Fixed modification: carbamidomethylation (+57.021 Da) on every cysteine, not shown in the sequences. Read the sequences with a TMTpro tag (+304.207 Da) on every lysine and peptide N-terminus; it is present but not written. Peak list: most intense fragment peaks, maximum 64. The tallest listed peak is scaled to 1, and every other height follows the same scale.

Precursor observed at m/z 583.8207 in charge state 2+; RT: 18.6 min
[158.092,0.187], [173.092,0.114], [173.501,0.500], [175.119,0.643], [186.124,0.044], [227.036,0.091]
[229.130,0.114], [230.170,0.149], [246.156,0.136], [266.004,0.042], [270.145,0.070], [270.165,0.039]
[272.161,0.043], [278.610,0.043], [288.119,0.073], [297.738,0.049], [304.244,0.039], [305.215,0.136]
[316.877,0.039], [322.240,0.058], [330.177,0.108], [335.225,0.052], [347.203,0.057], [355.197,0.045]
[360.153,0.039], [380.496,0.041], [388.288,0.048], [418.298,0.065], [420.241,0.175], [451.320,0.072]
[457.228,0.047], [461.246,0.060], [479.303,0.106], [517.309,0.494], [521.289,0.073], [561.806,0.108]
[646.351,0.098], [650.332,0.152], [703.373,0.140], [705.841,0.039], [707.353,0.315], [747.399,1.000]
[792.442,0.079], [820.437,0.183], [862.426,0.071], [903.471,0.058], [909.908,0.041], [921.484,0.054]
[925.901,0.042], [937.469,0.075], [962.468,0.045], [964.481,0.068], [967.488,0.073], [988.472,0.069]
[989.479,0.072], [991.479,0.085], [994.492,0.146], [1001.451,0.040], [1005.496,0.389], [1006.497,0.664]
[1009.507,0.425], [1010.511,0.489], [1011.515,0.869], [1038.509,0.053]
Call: DTEGLTAR [0.99]
Elemental formula: C42[13C]7H84N12[15N]2O18
Calculated mass: 1165.6264 Da
Bond coverage: 7 of 7
Neutral mass: 1165.627 Da
Order not fixed by the main ion series: none
Fragment ions:
y1-NH3+ 158.092
y1+ 175.119
y2-NH3+ 229.130
y2+ 246.156
internal GLT 272.161
internal TEG 288.119
intact tag 305.215
y3-NH3+ 330.177
y3+ 347.203
b1+ 420.241
y5+ 517.309
b2+ 521.289
y6+ 646.351
b3+ 650.332
b4+ 707.353
y7+ 747.399
a5+ 792.442
b5+ 820.437
b6-H2O+ 903.471
b6+ 921.484

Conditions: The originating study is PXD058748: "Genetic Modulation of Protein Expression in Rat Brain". The origin of the sample is Rattus norvegicus. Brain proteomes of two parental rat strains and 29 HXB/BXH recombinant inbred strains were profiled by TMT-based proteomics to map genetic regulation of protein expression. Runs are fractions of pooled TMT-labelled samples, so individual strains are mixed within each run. Experimental condition: material: whole brain. Cleaved with trypsin. Acquisition: HCD on Orbitrap Fusion.